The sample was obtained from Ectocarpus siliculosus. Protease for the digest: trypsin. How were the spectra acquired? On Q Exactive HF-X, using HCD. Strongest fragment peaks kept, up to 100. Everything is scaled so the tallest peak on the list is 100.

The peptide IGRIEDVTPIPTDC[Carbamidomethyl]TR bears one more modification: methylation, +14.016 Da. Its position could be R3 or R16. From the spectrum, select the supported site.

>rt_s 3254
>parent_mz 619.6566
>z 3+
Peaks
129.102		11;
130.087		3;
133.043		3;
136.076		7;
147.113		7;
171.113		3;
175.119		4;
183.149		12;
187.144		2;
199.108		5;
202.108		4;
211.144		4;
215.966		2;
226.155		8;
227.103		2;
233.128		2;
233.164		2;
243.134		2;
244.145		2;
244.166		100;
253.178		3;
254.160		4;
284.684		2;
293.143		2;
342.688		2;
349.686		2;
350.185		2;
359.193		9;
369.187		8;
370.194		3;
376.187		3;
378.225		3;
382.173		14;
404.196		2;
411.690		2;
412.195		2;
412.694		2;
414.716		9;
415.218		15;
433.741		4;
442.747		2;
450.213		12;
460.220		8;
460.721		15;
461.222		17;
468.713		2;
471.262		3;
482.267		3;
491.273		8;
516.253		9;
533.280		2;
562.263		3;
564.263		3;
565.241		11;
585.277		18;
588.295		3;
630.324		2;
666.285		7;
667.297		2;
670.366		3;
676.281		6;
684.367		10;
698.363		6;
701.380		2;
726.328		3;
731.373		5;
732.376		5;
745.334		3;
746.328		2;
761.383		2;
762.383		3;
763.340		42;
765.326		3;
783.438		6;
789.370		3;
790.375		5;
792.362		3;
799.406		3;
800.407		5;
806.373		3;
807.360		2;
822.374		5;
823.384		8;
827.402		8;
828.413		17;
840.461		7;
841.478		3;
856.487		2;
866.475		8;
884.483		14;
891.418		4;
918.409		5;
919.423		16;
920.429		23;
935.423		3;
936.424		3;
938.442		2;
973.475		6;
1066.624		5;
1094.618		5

R16 carries the modification: IGRIEDVTPIPTDC[Carbamidomethyl]TR[Methyl]. Looking at y_6^2+ at 382.173, y_6 at 763.340 and b_8 at 884.483, the match is with R16, not with R3.

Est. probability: 0.99
Peak identities: y_3 450.213, y_4 565.241, y_5 666.285, y_6 763.340, y_6^2+ 382.173, y_8 973.475, b_2 171.113, b_6 684.367, b_6^2+ 342.688, b_7 783.438, b_8 884.483, b_8^2+ 442.747, b_9^2+ 491.273, b_10 1094.618, y_6-H2O 745.334, b_8-H2O 866.475, b_8-H2O^2+ 433.741, b_9-H2O^2+ 482.267, a_8 856.487, a_10 1066.624, immonium C(cam) 133.043